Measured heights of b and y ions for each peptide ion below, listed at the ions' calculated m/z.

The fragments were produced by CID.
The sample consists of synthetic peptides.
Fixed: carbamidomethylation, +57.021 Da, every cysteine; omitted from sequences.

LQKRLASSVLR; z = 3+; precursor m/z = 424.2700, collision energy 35
mass = 632.373; height = 20; label = y6,
mass = 579.359; height = 190; label = y10++,
mass = 561.336; height = 100; label = y5,
mass = 548.846; height = 20; label = b10++,
mass = 526.346; height = 30; label = b4,
mass = 515.330; height = 999; label = y9++,
mass = 492.303; height = 20; label = b9++,
mass = 474.303; height = 50; label = y4,
mass = 451.283; height = 70; label = y8++,
mass = 442.769; height = 10; label = b8++,
mass = 399.253; height = 30; label = b7++,
mass = 387.271; height = 40; label = y3,
mass = 373.232; height = 20; label = y7++,
mass = 355.737; height = 30; label = b6++,
mass = 320.219; height = 10; label = b5++,
mass = 288.203; height = 30; label = y2,
mass = 242.150; height = 60; label = b2,
mass = 175.119; height = 40; label = y1

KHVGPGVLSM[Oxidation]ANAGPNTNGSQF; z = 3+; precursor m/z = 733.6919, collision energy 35
mass = 1017.495; height = 999; label = b21++,
mass = 992.443; height = 30; label = y10,
mass = 953.465; height = 320; label = b20++,
mass = 921.406; height = 70; label = y9,
mass = 909.949; height = 270; label = b19++,
mass = 881.439; height = 190; label = b18++,
mass = 875.510; height = 10; label = b9,
mass = 864.385; height = 30; label = y8,
mass = 824.417; height = 160; label = b17++,
mass = 788.478; height = 10; label = b8,
mass = 773.893; height = 130; label = b16++,
mass = 716.872; height = 70; label = b15++,
mass = 675.394; height = 50; label = b7,
mass = 668.346; height = 120; label = b14++,
mass = 653.289; height = 30; label = y6,
mass = 639.835; height = 150; label = b13++,
mass = 604.316; height = 80; label = b12++,
mass = 552.241; height = 20; label = y5,
mass = 547.295; height = 30; label = b11++,
mass = 511.776; height = 30; label = b10++,
mass = 438.198; height = 20; label = y4,
mass = 394.742; height = 30; label = b8++,
mass = 381.177; height = 20; label = y3,
mass = 365.230; height = 10; label = b3,
mass = 338.200; height = 20; label = b7++,
mass = 294.145; height = 40; label = y2

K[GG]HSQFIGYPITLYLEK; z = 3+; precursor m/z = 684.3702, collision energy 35
mass = 1196.656; height = 110; label = y10,
mass = 1139.635; height = 50; label = y9,
mass = 1075.532; height = 230; label = b8,
mass = 976.571; height = 749; label = y8,
mass = 952.999; height = 40; label = b15++,
mass = 912.469; height = 110; label = b7,
mass = 904.983; height = 50; label = y15++,
mass = 888.478; height = 20; label = b14++,
mass = 879.519; height = 70; label = y7,
mass = 855.447; height = 90; label = b6,
mass = 836.453; height = 10; label = y14++,
mass = 831.936; height = 60; label = b13++,
mass = 766.435; height = 150; label = y6,
mass = 750.404; height = 100; label = b12++,
mass = 742.363; height = 70; label = b5,
mass = 728.908; height = 20; label = y12++,
mass = 693.862; height = 20; label = b11++,
mass = 665.387; height = 160; label = y5,
mass = 655.374; height = 100; label = y11++,
mass = 643.338; height = 130; label = b10++,
mass = 598.832; height = 70; label = y10++,
mass = 595.295; height = 40; label = b4,
mass = 586.796; height = 130; label = b9++,
mass = 570.321; height = 290; label = y9++,
mass = 552.303; height = 90; label = y4,
mass = 538.270; height = 999; label = b8++,
mass = 488.789; height = 559; label = y8++,
mass = 467.236; height = 10; label = b3,
mass = 456.738; height = 110; label = b7++,
mass = 440.263; height = 10; label = y7++,
mass = 428.227; height = 170; label = b6++,
mass = 389.239; height = 20; label = y3,
mass = 380.204; height = 20; label = b2,
mass = 371.685; height = 20; label = b5++,
mass = 298.151; height = 10; label = b4++,
mass = 276.155; height = 10; label = y2

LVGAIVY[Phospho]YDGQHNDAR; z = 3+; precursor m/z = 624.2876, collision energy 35
mass = 1075.455; height = 20; label = y9,
mass = 1074.491; height = 20; label = b9,
mass = 959.464; height = 10; label = b8,
mass = 879.386; height = 30; label = y15++,
mass = 829.852; height = 999; label = y14++,
mass = 813.353; height = 160; label = b14++,
mass = 801.341; height = 90; label = y13++,
mass = 797.365; height = 20; label = y7,
mass = 796.400; height = 20; label = b7,
mass = 765.822; height = 300; label = y12++,
mass = 709.280; height = 330; label = y11++,
mass = 659.746; height = 220; label = y10++,
mass = 612.285; height = 60; label = y5,
mass = 553.371; height = 120; label = b6,
mass = 538.231; height = 40; label = y9++,
mass = 475.226; height = 10; label = y4,
mass = 456.700; height = 20; label = y8++,
mass = 454.302; height = 110; label = b5,
mass = 399.186; height = 50; label = y7++,
mass = 341.218; height = 80; label = b4,
mass = 270.181; height = 40; label = b3,
mass = 246.156; height = 70; label = y2,
mass = 213.160; height = 90; label = b2

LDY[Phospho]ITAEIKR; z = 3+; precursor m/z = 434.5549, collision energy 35
mass = 886.359; height = 30; label = b7,
mass = 757.317; height = 10; label = b6,
mass = 717.425; height = 50; label = y6,
mass = 686.280; height = 10; label = b5,
mass = 616.378; height = 60; label = y5,
mass = 594.787; height = 999; label = y9++,
mass = 585.232; height = 60; label = b4,
mass = 545.341; height = 90; label = y4,
mass = 537.273; height = 360; label = y8++,
mass = 472.148; height = 50; label = b3,
mass = 416.298; height = 290; label = y3,
mass = 359.216; height = 90; label = y6++,
mass = 308.692; height = 50; label = y5++,
mass = 303.214; height = 70; label = y2,
mass = 273.174; height = 10; label = y4++,
mass = 229.118; height = 50; label = b2,
mass = 208.653; height = 80; label = y3++,
mass = 175.119; height = 40; label = y1

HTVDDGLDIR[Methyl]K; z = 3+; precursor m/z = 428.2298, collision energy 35
mass = 853.369; height = 40; label = b8,
mass = 738.342; height = 30; label = b7,
mass = 715.446; height = 20; label = y6,
mass = 658.425; height = 10; label = y5,
mass = 625.258; height = 240; label = b6,
mass = 573.312; height = 390; label = y10++,
mass = 568.788; height = 70; label = b10++,
mass = 568.236; height = 360; label = b5,
mass = 545.341; height = 410; label = y4,
mass = 522.788; height = 250; label = y9++,
mass = 483.730; height = 10; label = b9++,
mass = 473.254; height = 20; label = y8++,
mass = 453.209; height = 140; label = b4,
mass = 430.314; height = 20; label = y3,
mass = 415.740; height = 769; label = y7++,
mass = 369.674; height = 20; label = b7++,
mass = 358.227; height = 999; label = y6++,
mass = 338.182; height = 20; label = b3,
mass = 329.716; height = 50; label = y5++,
mass = 317.230; height = 50; label = y2,
mass = 313.132; height = 10; label = b6++,
mass = 284.622; height = 30; label = b5++,
mass = 273.174; height = 110; label = y4++,
mass = 239.114; height = 80; label = b2,
mass = 215.660; height = 130; label = y3++,
mass = 147.113; height = 20; label = y1

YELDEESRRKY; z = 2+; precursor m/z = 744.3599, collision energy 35
mass = 1178.544; height = 30; label = b9,
mass = 1022.443; height = 40; label = b8,
mass = 967.496; height = 10; label = y7,
mass = 838.453; height = 20; label = y6,
mass = 779.309; height = 10; label = b6,
mass = 709.410; height = 100; label = y5,
mass = 662.828; height = 330; label = y10++,
mass = 653.823; height = 999; label = b10++,
mass = 650.267; height = 20; label = b5,
mass = 622.378; height = 20; label = y4,
mass = 598.307; height = 250; label = y9++,
mass = 589.775; height = 130; label = b9++,
mass = 541.765; height = 20; label = y8++,
mass = 521.224; height = 40; label = b4,
mass = 511.725; height = 40; label = b8++,
mass = 484.251; height = 460; label = y7++,
mass = 466.277; height = 50; label = y3,
mass = 419.730; height = 50; label = y6++,
mass = 406.197; height = 20; label = b3,
mass = 355.209; height = 40; label = y5++,
mass = 310.176; height = 20; label = y2,
mass = 293.113; height = 70; label = b2

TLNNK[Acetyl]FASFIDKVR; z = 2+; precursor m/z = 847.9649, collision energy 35
mass = 1520.811; height = 140; label = b13,
mass = 1480.791; height = 40; label = y12,
mass = 1421.742; height = 10; label = b12,
mass = 1366.748; height = 70; label = y11,
mass = 1293.647; height = 70; label = b11,
mass = 1252.705; height = 170; label = y10,
mass = 1178.620; height = 30; label = b10,
mass = 1082.599; height = 679; label = y9,
mass = 1065.536; height = 70; label = b9,
mass = 935.531; height = 539; label = y8,
mass = 918.468; height = 40; label = b8,
mass = 864.494; height = 480; label = y7,
mass = 831.436; height = 160; label = b7,
mass = 797.441; height = 190; label = y13++,
mass = 777.462; height = 220; label = y6,
mass = 760.909; height = 50; label = b13++,
mass = 760.399; height = 80; label = b6,
mass = 740.899; height = 999; label = y12++,
mass = 711.375; height = 10; label = b12++,
mass = 683.878; height = 240; label = y11++,
mass = 647.327; height = 20; label = b11++,
mass = 630.393; height = 200; label = y5,
mass = 626.856; height = 60; label = y10++,
mass = 613.330; height = 150; label = b5,
mass = 533.272; height = 10; label = b9++,
mass = 517.309; height = 170; label = y4,
mass = 468.269; height = 20; label = y8++,
mass = 459.738; height = 40; label = b8++,
mass = 443.225; height = 50; label = b4,
mass = 432.751; height = 10; label = y7++,
mass = 416.222; height = 10; label = b7++,
mass = 402.282; height = 320; label = y3,
mass = 329.182; height = 20; label = b3,
mass = 274.187; height = 40; label = y2

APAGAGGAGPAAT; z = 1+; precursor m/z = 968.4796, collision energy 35
mass = 897.442; height = 80; label = y12,
mass = 849.421; height = 999; label = b12,
mass = 800.390; height = 100; label = y11,
mass = 778.384; height = 320; label = b11,
mass = 729.353; height = 110; label = y10,
mass = 707.347; height = 70; label = b10,
mass = 672.331; height = 30; label = y9,
mass = 610.294; height = 220; label = b9,
mass = 601.294; height = 90; label = y8,
mass = 553.273; height = 230; label = b8,
mass = 544.273; height = 40; label = y7,
mass = 487.251; height = 10; label = y6,
mass = 482.236; height = 130; label = b7,
mass = 425.214; height = 40; label = b6,
mass = 416.214; height = 20; label = y5,
mass = 368.193; height = 20; label = b5,
mass = 359.193; height = 20; label = y4,
mass = 297.156; height = 20; label = b4

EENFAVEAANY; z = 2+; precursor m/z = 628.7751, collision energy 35
mass = 1075.469; height = 203; label = b10,
mass = 961.426; height = 281; label = b9,
mass = 890.389; height = 109; label = b8,
mass = 819.352; height = 219; label = b7,
mass = 737.346; height = 62; label = y7,
mass = 690.309; height = 921; label = b6,
mass = 666.309; height = 156; label = y6,
mass = 591.241; height = 140; label = b5,
mass = 567.241; height = 999; label = y5,
mass = 520.204; height = 140; label = b4,
mass = 438.198; height = 187; label = y4,
mass = 373.135; height = 31; label = b3,
mass = 367.161; height = 62; label = y3,
mass = 296.124; height = 109; label = y2,
mass = 182.081; height = 62; label = y1

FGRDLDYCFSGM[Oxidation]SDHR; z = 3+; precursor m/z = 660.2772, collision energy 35
mass = 1667.646; height = 20; label = b14,
mass = 1465.588; height = 10; label = b12,
mass = 1318.552; height = 40; label = b11,
mass = 1261.531; height = 70; label = b10,
mass = 1174.499; height = 280; label = b9,
mass = 1112.425; height = 40; label = y9,
mass = 1027.430; height = 440; label = b8,
mass = 952.394; height = 619; label = y8,
mass = 916.378; height = 50; label = y15++,
mass = 902.856; height = 260; label = b15++,
mass = 887.867; height = 20; label = y14++,
mass = 867.400; height = 460; label = b7,
mass = 834.327; height = 230; label = b14++,
mass = 809.817; height = 30; label = y13++,
mass = 805.326; height = 999; label = y7,
mass = 776.813; height = 60; label = b13++,
mass = 752.303; height = 80; label = y12++,
mass = 733.297; height = 60; label = b12++,
mass = 718.294; height = 709; label = y6,
mass = 704.336; height = 789; label = b6,
mass = 695.761; height = 90; label = y11++,
mass = 638.248; height = 829; label = y10++,
mass = 631.269; height = 260; label = b10++,
mass = 589.309; height = 140; label = b5,
mass = 587.753; height = 230; label = b9++,
mass = 556.716; height = 280; label = y9++,
mass = 514.237; height = 699; label = y4,
mass = 476.225; height = 300; label = b4,
mass = 434.203; height = 120; label = b7++,
mass = 427.205; height = 90; label = y3,
mass = 403.167; height = 320; label = y7++,
mass = 361.198; height = 50; label = b3,
mass = 359.650; height = 200; label = y6++,
mass = 352.672; height = 30; label = b6++,
mass = 331.140; height = 30; label = y5++,
mass = 312.178; height = 689; label = y2,
mass = 295.158; height = 30; label = b5++,
mass = 257.622; height = 30; label = y4++